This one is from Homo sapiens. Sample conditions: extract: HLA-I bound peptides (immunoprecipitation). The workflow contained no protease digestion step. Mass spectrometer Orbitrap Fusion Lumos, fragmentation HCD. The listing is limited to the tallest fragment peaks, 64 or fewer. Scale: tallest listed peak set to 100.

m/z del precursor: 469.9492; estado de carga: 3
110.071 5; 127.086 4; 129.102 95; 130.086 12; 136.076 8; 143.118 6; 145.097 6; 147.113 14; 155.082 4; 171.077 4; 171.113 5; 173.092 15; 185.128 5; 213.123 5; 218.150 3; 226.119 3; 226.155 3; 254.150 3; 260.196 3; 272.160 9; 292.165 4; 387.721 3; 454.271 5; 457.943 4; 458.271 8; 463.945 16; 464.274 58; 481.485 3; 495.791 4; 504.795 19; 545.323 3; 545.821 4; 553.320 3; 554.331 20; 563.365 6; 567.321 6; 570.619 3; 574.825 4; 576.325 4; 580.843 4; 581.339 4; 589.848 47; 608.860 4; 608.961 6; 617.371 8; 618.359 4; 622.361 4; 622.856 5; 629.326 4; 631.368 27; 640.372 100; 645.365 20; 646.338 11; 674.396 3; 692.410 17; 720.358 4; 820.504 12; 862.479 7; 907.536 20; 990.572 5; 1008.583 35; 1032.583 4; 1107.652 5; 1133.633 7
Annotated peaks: [(147.113, "y1 +K"), (260.196, "y2 +L"), (563.365, "y4 +RF"), (692.410, "y5 +E"), (820.504, "y6 +K"), (907.536, "y7 +S"), (454.271, "y7 2+"), (1008.583, "y8 +T"), (504.795, "y8 2+"), (1107.652, "y9 +V"), (554.331, "y9 2+"), (589.848, "y10 2+ +A"), (640.372, "y11 2+ +T"), (574.825, "b10 2+"), (631.368, "b11 2+ +L"), (129.102, "y1-H2O"), (130.086, "y1-NH3"), (674.396, "y5-H2O"), (990.572, "y8-H2O"), (495.791, "y8-H2O 2+"), (545.323, "y9-H2O 2+"), (545.821, "y9-NH3 2+"), (580.843, "y10-H2O 2+"), (581.339, "y10-NH3 2+"), (213.123, "b2-NH3"), (622.361, "b11-H2O 2+"), (622.856, "b11-NH3 2+"), (463.945, "p-H2O 3+"), (464.274, "p-NH3 3+"), (143.118, "AV-CO internal"), (145.097, "TA-CO internal"), (155.082, "TA-H2O internal"), (171.113, "AV internal"), (173.092, "TA internal"), (254.150, "TAV-H2O internal"), (272.160, "TAV internal")]
Suggested sequence: KTAVTSKERFLK, probability 0.99
Elemental formula: C63H110N18O18 | Calculated monoisotopic mass: 1406.8245 Da | Explained intensity: 80% | Cleavages seen: 10 of 11 | Source protein: Retinol dehydrogenase 16 (RDH16, O75452) | Protein's organism: Homo sapiens | Precursor neutral mass: 1406.826 Da